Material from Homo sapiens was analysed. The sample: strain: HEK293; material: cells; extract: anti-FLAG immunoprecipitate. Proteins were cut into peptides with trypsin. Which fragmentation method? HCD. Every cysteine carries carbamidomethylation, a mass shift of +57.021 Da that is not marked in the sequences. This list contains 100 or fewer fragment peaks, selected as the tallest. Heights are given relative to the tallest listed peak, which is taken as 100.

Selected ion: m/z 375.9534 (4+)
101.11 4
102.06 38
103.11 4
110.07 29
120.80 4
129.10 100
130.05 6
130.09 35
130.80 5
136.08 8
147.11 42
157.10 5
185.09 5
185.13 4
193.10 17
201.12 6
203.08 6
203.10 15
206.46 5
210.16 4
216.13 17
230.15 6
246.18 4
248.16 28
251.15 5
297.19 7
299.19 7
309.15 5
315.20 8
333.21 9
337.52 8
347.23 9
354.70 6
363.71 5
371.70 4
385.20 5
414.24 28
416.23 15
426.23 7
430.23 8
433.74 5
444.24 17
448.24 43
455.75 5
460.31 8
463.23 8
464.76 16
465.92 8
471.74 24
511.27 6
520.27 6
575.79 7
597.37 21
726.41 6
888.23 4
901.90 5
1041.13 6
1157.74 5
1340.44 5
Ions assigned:
129.10  y1-H2O
147.11  y1
102.06  Imm-E
130.09  y1-NH3
110.07  Imm-H
248.16  y2
414.24  y7++
597.37  y5
216.13  b2
444.24  b4
464.76  y8++
203.10  TT internal
347.23  y3
460.31  y4
315.20  b3
426.23  b4-H2O
297.19  b3-H2O
299.19  y5++
726.41  y6
354.70  y6-H2O++
230.15  y2-H2O
520.27  y9-H2O++
201.12  VT internal
185.09  TT-H2O internal
455.75  y8-H2O++
251.15  HL internal
363.71  y6++
101.11  Imm-K
Interpretation: SKVEETTEHLVTK, probability 99%
PTMs: none
Formula: C64H109N17O24
Precursor error: +0.9 ppm
Share of listed intensity explained: 66%
Neutral mass: 1499.784 Da